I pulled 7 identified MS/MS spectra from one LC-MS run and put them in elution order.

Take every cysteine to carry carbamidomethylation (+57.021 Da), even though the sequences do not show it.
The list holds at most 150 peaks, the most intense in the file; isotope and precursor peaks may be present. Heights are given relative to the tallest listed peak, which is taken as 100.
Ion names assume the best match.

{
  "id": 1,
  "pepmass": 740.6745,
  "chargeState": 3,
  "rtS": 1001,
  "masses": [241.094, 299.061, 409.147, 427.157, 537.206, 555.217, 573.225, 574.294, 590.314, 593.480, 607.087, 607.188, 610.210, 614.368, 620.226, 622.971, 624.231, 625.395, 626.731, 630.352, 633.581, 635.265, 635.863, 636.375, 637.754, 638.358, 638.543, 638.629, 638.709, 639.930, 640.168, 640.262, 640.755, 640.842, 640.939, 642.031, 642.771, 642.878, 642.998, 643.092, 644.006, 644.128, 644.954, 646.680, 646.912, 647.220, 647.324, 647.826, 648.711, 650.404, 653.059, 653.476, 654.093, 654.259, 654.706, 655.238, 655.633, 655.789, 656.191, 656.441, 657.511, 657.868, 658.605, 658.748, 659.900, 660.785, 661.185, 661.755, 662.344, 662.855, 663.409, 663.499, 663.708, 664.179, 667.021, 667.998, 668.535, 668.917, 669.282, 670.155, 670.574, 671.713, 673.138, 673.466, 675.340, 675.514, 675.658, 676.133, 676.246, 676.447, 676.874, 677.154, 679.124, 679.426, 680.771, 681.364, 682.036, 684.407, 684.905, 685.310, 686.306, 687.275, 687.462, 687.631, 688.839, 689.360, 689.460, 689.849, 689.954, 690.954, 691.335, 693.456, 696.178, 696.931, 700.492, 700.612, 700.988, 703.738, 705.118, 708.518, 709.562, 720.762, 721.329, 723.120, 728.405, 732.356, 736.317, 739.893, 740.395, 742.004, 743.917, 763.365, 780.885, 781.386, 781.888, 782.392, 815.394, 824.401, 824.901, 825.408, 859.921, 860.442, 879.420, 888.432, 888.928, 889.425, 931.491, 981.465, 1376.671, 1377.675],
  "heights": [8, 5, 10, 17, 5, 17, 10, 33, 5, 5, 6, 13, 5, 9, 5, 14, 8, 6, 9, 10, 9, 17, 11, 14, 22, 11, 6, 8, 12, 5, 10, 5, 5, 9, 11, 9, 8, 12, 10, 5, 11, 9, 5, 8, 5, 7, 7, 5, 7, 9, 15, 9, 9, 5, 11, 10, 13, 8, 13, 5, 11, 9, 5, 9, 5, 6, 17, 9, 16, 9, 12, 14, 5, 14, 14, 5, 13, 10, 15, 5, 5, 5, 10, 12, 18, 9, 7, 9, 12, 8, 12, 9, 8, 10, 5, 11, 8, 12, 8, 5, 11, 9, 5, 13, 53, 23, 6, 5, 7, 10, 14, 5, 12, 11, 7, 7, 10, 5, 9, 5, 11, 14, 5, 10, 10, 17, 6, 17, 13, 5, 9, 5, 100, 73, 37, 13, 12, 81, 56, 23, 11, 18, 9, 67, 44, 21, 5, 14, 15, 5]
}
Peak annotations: y6 at 574.29, y7 at 675.34, y10 at 931.49, y15 at 1376.67, y15^2 at 688.84, y16^2 at 732.36, y17^2 at 780.89, y18^2 at 824.40, y19^2 at 859.92, y20^2 at 888.43, y22^2 at 981.47, b8 at 573.23, y18-H2O^2 at 815.39, y20-H2O^2 at 879.42, b4-H2O at 241.09, b6-H2O at 427.16, b8-H2O at 555.22, y17^2+i at 781.39, y17^2+2i at 781.89, y17^2+3i at 782.39, y18^2+i at 824.90, y18^2+2i at 825.41, y20^2+i at 888.93, y20^2+2i at 889.43, y15+i at 1377.68
Rank 1: GGSGGEGASPSPSSSSAGKTPGTGSR
Confidence: fairly confident
Organism: Homo sapiens

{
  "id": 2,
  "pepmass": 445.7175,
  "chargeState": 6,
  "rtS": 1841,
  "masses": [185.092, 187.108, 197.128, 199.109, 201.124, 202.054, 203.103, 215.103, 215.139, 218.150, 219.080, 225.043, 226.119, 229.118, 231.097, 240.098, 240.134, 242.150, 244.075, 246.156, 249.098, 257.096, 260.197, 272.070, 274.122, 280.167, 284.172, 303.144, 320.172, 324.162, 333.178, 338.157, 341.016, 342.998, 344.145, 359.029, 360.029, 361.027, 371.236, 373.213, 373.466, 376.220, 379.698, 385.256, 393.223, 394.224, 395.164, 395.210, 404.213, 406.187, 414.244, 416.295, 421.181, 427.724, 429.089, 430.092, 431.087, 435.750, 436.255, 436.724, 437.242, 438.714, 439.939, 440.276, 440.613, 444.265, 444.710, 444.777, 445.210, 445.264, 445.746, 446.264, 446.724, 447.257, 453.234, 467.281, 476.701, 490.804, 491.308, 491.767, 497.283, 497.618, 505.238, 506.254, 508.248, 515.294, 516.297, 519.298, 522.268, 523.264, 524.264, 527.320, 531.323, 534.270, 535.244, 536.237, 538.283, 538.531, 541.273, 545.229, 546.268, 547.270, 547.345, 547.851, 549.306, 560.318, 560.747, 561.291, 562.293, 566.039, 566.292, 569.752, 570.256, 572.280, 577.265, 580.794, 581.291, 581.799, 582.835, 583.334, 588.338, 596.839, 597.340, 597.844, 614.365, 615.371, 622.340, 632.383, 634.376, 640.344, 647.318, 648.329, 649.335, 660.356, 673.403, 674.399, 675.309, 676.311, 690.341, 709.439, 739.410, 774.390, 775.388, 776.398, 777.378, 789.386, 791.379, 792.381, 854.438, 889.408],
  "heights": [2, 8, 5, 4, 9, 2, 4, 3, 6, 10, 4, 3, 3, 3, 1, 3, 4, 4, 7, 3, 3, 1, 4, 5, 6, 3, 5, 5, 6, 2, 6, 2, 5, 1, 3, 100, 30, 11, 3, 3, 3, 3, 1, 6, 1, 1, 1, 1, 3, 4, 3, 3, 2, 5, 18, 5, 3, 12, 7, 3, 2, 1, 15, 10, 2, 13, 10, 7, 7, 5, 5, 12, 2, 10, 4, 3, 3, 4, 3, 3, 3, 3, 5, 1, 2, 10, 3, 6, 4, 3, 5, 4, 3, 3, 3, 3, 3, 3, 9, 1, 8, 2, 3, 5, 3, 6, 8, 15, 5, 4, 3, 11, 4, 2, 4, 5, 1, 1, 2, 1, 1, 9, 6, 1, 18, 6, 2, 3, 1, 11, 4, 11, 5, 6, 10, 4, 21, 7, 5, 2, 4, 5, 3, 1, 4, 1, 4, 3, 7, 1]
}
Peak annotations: y2 at 284.17, y4 at 541.27, y5 at 640.34, y6 at 739.41, y7 at 854.44, y7^2 at 427.72, y8^2 at 491.77, y10^2 at 596.84, y13^3 at 497.28, y3-NH3 at 395.21, y4-H2O at 523.26, y5-H2O at 622.34, b2-H2O at 272.07, y13^3+i at 497.62, y10^2+i at 597.34, y10^2+2i at 597.84
Rank 1: ECTEGEHAEHPTVPLKDVVEQHK
Confidence: fairly confident
Likely co-fragmented peptide: YRPEEVDIDAK, charge 3, m/z 445.56; its peaks: y2 at 218.15, b2 at 320.17, y3 at 333.18, y4 at 446.26, b4 at 546.27, y5 at 561.29, y6 at 660.36, b5 at 675.31, b7 at 889.41

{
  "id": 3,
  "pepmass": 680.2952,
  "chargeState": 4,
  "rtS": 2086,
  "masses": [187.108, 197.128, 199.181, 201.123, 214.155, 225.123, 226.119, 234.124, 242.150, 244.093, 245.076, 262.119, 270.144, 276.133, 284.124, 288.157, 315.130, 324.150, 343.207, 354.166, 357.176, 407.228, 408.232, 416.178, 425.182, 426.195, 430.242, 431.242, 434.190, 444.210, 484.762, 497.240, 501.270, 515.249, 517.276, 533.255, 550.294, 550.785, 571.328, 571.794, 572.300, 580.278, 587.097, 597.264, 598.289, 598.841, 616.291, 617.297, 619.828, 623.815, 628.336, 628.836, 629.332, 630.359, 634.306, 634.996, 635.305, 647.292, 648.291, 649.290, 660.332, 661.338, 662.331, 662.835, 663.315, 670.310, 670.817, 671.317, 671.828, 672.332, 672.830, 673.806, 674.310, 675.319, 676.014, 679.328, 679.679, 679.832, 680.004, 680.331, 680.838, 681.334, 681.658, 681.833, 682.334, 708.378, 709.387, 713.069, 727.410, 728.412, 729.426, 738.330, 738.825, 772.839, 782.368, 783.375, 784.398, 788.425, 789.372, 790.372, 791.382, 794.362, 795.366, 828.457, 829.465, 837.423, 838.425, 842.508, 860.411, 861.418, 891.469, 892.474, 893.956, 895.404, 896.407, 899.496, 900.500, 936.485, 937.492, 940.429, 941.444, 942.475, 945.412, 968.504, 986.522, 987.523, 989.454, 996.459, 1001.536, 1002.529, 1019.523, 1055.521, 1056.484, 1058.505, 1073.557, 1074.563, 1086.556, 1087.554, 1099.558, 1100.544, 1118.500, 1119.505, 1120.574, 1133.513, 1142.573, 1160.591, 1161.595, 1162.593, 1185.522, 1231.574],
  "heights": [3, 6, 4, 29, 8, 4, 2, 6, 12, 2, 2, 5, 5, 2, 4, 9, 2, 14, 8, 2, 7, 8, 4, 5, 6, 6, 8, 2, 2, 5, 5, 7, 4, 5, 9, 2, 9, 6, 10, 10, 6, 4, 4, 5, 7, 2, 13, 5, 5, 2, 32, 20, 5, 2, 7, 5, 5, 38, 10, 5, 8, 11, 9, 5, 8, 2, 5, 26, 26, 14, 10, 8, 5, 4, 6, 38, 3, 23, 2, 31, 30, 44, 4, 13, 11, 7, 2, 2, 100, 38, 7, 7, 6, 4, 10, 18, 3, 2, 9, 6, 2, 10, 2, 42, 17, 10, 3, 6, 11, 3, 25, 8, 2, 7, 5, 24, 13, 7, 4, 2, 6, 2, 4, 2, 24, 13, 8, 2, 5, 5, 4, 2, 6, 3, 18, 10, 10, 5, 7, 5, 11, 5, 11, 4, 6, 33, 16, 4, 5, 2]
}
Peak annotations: y5 at 647.29, y5^2 at 324.15, y6 at 794.36, y7 at 895.40, y8 at 996.46, b11 at 1231.57, b11^2 at 616.29, b12^2 at 673.81, b13^2 at 738.33, y5+i at 648.29, y5+2i at 649.29, b12^2+i at 674.31, b13^2+i at 738.83, y6+i at 795.37, y7+i at 896.41
Rank 1: LKDDGRTCADVDECSTTFPCSQR
Confidence: fairly confident
Organism: Homo sapiens
Likely co-fragmented peptide: SLSSSATPLSSPAR, charge 2, m/z 680.86; its peaks: b2 at 201.12, b3 at 288.16, y3 at 343.21, y4 at 430.24, y5 at 517.28, b6 at 533.26, y6 at 630.36, b7 at 634.31, y7 at 727.41, y8 at 828.46, y9 at 899.50, y10 at 986.52, y11 at 1073.56, y12 at 1160.59

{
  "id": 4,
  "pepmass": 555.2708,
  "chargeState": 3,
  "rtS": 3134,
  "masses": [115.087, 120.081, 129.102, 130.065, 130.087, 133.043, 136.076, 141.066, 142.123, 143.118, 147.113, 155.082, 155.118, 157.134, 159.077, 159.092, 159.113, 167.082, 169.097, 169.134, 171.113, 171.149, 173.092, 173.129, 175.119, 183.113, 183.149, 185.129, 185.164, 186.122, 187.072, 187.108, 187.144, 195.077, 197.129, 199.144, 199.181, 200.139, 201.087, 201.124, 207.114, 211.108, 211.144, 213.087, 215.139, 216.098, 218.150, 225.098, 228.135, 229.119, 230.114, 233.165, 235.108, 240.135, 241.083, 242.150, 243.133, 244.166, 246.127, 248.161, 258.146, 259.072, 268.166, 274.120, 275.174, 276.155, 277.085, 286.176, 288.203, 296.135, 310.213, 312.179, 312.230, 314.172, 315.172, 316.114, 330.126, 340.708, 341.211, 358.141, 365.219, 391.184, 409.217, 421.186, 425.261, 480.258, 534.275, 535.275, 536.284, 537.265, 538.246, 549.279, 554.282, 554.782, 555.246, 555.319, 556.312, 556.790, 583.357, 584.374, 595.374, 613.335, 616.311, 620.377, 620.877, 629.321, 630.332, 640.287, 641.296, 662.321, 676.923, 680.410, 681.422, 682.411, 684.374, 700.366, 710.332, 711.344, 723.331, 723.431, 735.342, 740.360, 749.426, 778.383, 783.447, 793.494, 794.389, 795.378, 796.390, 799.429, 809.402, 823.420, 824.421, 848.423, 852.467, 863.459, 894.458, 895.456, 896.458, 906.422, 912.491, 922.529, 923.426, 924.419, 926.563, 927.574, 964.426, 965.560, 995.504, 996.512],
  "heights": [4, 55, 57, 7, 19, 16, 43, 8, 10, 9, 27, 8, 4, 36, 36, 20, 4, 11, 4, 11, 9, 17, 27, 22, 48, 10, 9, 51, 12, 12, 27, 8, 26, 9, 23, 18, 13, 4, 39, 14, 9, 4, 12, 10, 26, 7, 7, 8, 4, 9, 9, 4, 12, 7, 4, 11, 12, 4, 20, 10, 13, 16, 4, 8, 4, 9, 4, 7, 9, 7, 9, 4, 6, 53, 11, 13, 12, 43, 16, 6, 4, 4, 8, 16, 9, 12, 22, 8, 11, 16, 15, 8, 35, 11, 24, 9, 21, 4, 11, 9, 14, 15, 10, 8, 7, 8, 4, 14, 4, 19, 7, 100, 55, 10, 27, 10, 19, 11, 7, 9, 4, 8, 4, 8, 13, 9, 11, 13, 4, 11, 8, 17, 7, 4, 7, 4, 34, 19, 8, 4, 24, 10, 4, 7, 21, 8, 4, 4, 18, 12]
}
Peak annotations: y1 at 175.12, y2 at 312.18, y3 at 425.26, y5 at 595.37, y6 at 723.43, y7 at 852.47, y8 at 965.56, b2 at 277.09, b2-CH4SO at 213.09, b2-H2O at 259.07, b3-H2O at 358.14, imm. C(cam) at 133.04, imm. Y at 136.08
Rank 1: EM(+15.99)VYCLEQGLIHR
Confidence: fairly confident
Organism: Homo sapiens
Likely co-fragmented peptide: ITALDEFATK, charge 2, m/z 554.80; its peaks: y1 at 147.11, b2 at 215.14, y2 at 248.16, b3 at 286.18, y6 at 710.33, y7 at 823.42, y8 at 894.46, y9 at 995.50

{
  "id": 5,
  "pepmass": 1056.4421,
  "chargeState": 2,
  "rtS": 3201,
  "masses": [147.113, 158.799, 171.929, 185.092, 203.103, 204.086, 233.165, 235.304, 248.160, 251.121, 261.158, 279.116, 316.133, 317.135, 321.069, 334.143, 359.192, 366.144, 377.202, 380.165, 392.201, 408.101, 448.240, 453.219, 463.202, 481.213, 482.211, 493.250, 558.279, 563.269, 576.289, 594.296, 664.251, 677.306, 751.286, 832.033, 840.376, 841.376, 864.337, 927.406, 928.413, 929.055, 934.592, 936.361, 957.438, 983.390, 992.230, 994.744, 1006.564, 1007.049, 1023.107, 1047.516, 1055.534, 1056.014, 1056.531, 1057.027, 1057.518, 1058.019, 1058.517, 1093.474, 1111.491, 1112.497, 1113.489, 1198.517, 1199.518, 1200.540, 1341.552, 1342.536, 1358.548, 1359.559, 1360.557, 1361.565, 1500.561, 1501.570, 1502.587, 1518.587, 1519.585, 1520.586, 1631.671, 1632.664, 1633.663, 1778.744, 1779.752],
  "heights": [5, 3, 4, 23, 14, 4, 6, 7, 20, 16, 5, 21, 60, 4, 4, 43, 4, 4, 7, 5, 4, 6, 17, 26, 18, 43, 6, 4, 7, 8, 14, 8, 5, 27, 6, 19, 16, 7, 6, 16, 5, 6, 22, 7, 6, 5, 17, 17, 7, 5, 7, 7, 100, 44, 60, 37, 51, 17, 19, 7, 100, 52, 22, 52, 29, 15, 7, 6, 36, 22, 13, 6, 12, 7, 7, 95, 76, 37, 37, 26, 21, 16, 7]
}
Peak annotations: y1 at 147.11, y2 at 248.16, y3 at 377.20, y4 at 448.24, y5 at 563.27, y6 at 677.31, y7 at 840.38, y8 at 927.41, y10 at 1111.49, y11 at 1198.52, y12 at 1358.55, y13 at 1518.59, y14 at 1631.67, y15 at 1778.74, b2 at 203.10, b3 at 334.14, b4 at 481.21, b5 at 594.30, y3-H2O at 359.19, y10-H2O at 1093.47, y13-H2O at 1500.56, y13-NH3^2 at 751.29, b2-H2O at 185.09, b3-H2O at 316.13, b4-H2O at 463.20, b5-H2O at 576.29, b8-H2O at 983.39, a4 at 453.22, internal FI-CO at 233.17, internal MF-CO at 251.12, internal FI at 261.16, internal MF at 279.12, internal CC at 321.07, internal TMF at 380.17, internal MFI at 392.20, internal CCS at 408.10, internal TMFI at 493.25, b3-H2O+i at 317.14, y7+i at 841.38, y8+i at 928.41, y10+i at 1112.50, y11+i at 1199.52, y12+i at 1359.56, y12+2i at 1360.56, y12+3i at 1361.57, y13-H2O+i at 1501.57, y13+i at 1519.59, y13+2i at 1520.59, y14+i at 1632.66, y14+2i at 1633.66, y15+i at 1779.75
Rank 1: TTMFICCSPSSYNDAETK
Confidence: confident

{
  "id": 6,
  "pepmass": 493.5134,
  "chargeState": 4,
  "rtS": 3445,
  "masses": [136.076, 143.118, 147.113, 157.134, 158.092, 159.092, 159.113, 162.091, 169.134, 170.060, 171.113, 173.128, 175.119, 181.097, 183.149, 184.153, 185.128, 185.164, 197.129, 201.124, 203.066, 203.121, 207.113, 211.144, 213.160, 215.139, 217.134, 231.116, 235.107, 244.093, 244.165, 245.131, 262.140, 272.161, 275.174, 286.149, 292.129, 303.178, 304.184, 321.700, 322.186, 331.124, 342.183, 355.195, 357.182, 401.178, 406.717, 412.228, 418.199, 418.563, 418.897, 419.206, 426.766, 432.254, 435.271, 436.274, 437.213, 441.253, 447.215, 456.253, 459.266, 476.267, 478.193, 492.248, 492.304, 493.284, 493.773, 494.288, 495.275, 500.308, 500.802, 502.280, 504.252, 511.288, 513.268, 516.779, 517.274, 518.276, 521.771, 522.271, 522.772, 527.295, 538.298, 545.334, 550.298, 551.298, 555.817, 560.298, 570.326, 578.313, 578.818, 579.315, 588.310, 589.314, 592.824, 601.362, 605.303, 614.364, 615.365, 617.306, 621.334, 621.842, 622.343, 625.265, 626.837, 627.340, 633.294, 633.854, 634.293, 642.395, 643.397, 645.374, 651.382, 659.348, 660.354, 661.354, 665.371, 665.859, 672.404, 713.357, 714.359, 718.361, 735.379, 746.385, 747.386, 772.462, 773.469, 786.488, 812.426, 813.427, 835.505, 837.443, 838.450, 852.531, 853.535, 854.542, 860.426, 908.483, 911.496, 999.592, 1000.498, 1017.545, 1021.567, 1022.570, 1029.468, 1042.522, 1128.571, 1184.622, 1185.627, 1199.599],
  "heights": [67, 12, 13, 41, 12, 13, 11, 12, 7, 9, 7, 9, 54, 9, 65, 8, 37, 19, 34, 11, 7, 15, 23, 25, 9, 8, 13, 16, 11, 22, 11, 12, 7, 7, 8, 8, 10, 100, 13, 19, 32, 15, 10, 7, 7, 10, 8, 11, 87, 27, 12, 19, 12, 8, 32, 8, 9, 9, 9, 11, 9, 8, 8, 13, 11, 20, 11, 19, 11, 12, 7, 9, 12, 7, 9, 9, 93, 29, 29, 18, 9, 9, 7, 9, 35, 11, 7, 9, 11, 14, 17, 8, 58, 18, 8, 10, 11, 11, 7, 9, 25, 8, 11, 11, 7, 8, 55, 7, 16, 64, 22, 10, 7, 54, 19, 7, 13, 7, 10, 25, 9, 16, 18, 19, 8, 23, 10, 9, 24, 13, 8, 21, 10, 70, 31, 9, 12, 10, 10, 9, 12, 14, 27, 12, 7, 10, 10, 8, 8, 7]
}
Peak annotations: y1 at 175.12, y3 at 303.18, y5 at 517.27, y6 at 588.31, y7 at 659.35, b2 at 185.13, b3 at 272.16, b8 at 835.51, b10 at 1021.57, b10^2 at 511.29, b11 at 1184.62, b11^2 at 592.82, y1-NH3 at 158.09, y3-NH3 at 286.15, y4-NH3 at 401.18, b4-H2O at 355.20, b10-H2O^2 at 502.28, a2 at 157.13, a3 at 244.17, internal DGA at 244.09, internal HLGE at 437.21, internal GEYQ at 478.19, imm. Y at 136.08, y3+i at 304.18, y5+i at 518.28, y6+i at 589.31, y7+i at 660.35, y7+2i at 661.35, b10+i at 1022.57, b11+i at 1185.63
Rank 1: LASTLVHLGEYQAAVDGAR
Confidence: confident

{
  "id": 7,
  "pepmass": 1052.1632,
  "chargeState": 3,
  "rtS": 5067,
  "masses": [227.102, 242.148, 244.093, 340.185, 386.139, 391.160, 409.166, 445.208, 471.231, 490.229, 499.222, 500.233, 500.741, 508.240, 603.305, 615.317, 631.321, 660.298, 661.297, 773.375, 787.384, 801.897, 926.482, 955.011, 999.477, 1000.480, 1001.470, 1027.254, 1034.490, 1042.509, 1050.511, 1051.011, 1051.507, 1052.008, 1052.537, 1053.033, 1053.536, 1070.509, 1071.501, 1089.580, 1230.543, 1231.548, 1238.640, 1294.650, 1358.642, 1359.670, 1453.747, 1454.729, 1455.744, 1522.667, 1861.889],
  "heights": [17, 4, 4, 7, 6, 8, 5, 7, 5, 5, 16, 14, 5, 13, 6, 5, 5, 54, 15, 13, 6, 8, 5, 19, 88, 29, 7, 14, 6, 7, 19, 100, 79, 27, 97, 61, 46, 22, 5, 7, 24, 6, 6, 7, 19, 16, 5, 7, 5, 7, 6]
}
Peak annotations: y6 at 660.30, y7 at 773.38, y9 at 999.48, y9^2 at 500.23, y10 at 1070.51, y11 at 1230.54, b4 at 409.17, b5 at 508.24, b13 at 1294.65, b3-H2O at 244.09, b4-H2O at 391.16, b5-H2O at 490.23, internal PE at 227.10, internal PEL at 340.19, internal PSPY at 445.21, internal PSPYVA at 615.32, y6+i at 661.30, y9+i at 1000.48, y11+i at 1231.55
Rank 1: SSSFVPSPYVATAPELYGACAPELPGESDR
Confidence: fairly confident
Organism: Homo sapiens

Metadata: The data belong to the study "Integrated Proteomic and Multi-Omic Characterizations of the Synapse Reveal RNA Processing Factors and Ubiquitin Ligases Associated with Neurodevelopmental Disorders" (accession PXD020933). Species in the dataset: Homo sapiens and Mus musculus. The study maps the composition of the excitatory synapse by proteomics of postsynaptic density (PSD) preparations from human iPSC-derived induced neurons and third-trimester fetal human cortex. It also maps the interactors of the neurodevelopmental disorder proteins CUL3 and DDX3X by immunoprecipitation from adult mouse cortex, with IgG as control. Sample details: strain: hiPSC-derived induced neurons; material: induced neurons; time: 3 weeks; extract: postsynaptic density fraction. Peptides were generated by digestion with trypsin. Instrument: Q Exactive (fragmentation by HCD).